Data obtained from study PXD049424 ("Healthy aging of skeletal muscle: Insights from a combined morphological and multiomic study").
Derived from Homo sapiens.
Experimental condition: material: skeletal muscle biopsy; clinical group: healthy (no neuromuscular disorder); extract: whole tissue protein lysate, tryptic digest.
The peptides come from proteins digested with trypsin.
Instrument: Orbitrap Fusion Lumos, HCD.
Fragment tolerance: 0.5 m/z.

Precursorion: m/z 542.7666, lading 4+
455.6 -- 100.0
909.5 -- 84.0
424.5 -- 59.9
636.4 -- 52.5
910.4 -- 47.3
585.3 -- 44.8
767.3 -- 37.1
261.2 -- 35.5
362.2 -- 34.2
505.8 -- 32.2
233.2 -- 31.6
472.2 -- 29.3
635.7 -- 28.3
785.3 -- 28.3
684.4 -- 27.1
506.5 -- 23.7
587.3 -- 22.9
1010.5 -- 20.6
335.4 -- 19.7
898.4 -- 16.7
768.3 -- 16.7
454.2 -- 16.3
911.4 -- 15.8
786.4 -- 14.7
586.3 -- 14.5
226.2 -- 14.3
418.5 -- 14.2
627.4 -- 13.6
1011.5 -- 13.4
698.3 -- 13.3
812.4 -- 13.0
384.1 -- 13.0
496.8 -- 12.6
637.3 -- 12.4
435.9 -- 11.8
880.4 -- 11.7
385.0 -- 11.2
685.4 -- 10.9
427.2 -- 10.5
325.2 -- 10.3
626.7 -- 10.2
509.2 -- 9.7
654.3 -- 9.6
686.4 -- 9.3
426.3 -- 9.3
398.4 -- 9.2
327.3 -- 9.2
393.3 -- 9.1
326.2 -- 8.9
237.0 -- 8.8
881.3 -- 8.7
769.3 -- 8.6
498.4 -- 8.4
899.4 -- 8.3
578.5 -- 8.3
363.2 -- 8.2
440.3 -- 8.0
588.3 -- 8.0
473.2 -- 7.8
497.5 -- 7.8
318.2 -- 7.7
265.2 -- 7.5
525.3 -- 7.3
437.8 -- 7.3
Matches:
#1 MQGHMISLPYTPQVIHC(cam)R - 90%
PTMs: carbamidomethylation on C17
Molecular formula: C94H150N28O25S3
Monoisotopic mass: 2167.0489 Da
Intensity explained: 48%
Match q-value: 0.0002
Organism: Homo sapiens
Residues whose order the peaks leave open: M1-H4, M5-I6, V14-I15, H16-R18
Peak annotations: y2-NH3 at 318.2, b7^2 at 393.3, y10^3 at 424.5, b4 at 454.2, y3 at 472.2, y3+i at 473.2, b9^2 at 498.4, y8^2 at 505.8, y4 or b5 at 585.3, y9^2 at 587.3, y10^2 at 635.7, y5 at 684.4, y5+i at 685.4, b6 at 698.3, b7-H2O at 767.3, b7 at 785.3, b7+i at 786.4, y6 at 812.4, b8 at 898.4, b8+i at 899.4, y7 at 909.5, y7+i at 910.4, y8 at 1010.5, y8+i at 1011.5